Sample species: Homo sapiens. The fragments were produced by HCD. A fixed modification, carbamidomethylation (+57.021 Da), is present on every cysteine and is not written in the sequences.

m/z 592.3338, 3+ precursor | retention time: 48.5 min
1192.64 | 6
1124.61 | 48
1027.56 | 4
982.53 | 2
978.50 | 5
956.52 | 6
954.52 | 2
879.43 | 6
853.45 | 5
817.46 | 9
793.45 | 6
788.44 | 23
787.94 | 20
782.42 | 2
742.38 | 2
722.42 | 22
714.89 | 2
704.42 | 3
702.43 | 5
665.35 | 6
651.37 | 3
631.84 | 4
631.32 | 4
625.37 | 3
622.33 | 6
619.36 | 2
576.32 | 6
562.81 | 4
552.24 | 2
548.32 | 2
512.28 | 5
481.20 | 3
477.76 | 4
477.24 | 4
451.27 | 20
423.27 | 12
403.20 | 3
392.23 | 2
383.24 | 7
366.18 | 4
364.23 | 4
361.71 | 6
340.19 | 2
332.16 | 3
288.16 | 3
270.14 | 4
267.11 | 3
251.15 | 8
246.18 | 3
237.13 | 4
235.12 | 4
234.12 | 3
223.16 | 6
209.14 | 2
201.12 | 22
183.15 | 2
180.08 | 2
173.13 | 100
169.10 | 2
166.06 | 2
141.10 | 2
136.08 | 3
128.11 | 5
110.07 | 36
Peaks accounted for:
  246.18 y2 +VK
  383.24 y3 +H
  512.28 y4 +E
  625.37 y5 +I
  722.42 y6 +P
  361.71 y6++
  793.45 y7 +A
  956.52 y8 +Y
  1027.56 y9 +A
  1124.61 y10 +P
  562.81 y10++
  787.94 y14++
  201.12 b2 +SL
  288.16 b3 +S
  982.53 b9
  622.33 y11-H2O++
  270.14 b3-H2O
  173.13 a2
  141.10 PA-CO internal
  169.10 PA internal
  209.14 HV-CO internal
  223.16 LH-CO internal
  235.12 HP internal
  237.13 HV internal
  251.15 LH internal
  267.11 EH internal
  332.16 PAY internal
  340.19 PIE internal
  364.23 ILH internal
  366.18 EHV internal
  403.20 PAYA internal
  451.27 SILH internal
  477.24 PIEH internal
  576.32 PIEHV internal
  110.07 H immonium
  136.08 Y immonium
  788.44 y14++ M+1
Candidates:
1) SLSILHPAYAPIEHVK (99%)
Modified residues: none
Molecular formula: C83H131N21O22
Mass error: +1.0 ppm
Explained intensity: 80%
Bond coverage: 11 of 15
Organism: Homo sapiens
Precursor neutral mass: 1773.980 Da
Order taken from the database: S1-L2, I4-H6, V15-K16